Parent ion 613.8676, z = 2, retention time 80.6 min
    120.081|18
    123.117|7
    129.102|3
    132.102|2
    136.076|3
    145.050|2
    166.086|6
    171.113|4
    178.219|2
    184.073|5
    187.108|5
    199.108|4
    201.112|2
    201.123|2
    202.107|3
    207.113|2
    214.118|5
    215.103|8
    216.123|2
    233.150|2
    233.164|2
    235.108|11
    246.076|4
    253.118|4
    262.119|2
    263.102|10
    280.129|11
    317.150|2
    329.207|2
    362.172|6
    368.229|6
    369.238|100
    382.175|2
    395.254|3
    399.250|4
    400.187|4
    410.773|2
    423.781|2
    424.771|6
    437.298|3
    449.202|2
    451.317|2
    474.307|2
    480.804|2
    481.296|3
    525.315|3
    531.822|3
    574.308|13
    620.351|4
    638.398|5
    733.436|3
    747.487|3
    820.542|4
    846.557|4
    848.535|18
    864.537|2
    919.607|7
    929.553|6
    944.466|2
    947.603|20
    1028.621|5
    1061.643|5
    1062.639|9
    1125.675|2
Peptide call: TPVARLPIVNF
Assignment confidence: very high
Molecular formula: C58H95N15O14 | Theoretical neutral mass: 1225.7183 Da | Share of listed intensity explained: 37% | Bonds covered: 9 of 10 | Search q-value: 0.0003 | Source protein: Extracellular matrix protein 2 (ECM2, O94769) | Position in protein: 62-72 | Protein's organism: Homo sapiens | Order taken from the database: A4-R5
Peak assignments:
  166.086 y1
  280.129 y2
  929.553 y8
  1028.621 y9
  1125.675 y10
  199.108 b2
  525.315 b5
  638.398 b6
  368.229 b7^2
  848.535 b8
  424.771 b8^2
  947.603 b9
  474.307 b9^2
  1061.643 b10
  262.119 y2-H2O
  263.102 y2-NH3
  362.172 y3-NH3
  171.113 a2
  820.542 a8
  919.607 a9
  120.081 immonium F

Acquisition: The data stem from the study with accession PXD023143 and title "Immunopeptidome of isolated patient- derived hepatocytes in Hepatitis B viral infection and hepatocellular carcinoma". Sample source (organism): Homo sapiens. Conditions of this sample: extract: HLA-I bound peptides (immunoprecipitation). Enzyme: none (no digestion step). Instrument and fragmentation method: Orbitrap Fusion Lumos, HCD.